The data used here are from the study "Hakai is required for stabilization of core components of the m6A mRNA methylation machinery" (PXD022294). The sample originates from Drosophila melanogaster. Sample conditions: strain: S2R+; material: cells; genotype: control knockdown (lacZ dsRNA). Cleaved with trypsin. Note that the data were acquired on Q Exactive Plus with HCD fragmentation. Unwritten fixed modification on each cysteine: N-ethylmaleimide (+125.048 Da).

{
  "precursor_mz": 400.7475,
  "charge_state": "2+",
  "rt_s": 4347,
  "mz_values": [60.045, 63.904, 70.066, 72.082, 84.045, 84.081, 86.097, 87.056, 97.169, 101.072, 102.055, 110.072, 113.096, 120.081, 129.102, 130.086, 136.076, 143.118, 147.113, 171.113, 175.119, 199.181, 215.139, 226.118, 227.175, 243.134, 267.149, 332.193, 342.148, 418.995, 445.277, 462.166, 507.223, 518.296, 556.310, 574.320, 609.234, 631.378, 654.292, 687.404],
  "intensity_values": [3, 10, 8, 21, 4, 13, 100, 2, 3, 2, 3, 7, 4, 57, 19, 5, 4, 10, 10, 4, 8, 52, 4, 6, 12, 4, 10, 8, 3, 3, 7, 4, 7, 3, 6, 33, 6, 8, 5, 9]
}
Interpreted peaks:
immonium L/I: 86.097
a2: 199.181
y5: 574.320
y1-H2O: 129.102
immonium K-NH3: 84.081
b2: 227.175
internal-LG-CO: 143.118
y1: 147.113
y6: 687.404
y3: 332.193
y4: 445.277
y5-H2O: 556.310
y1-NH3: 130.086
internal-LG: 171.113
immonium E-H2O: 84.045
internal-IE-CO: 215.139
internal-IE: 243.134
immonium E: 102.055
immonium Q: 101.072
Possible identities:
1. LIELGQK 0.95
Modifications: none
Chemical formula: C36H65N9O11
Backbone bonds with an ion: 5 of 6
Precursor neutral mass: 799.480 Da
Residues the ladder does not order: G5-Q6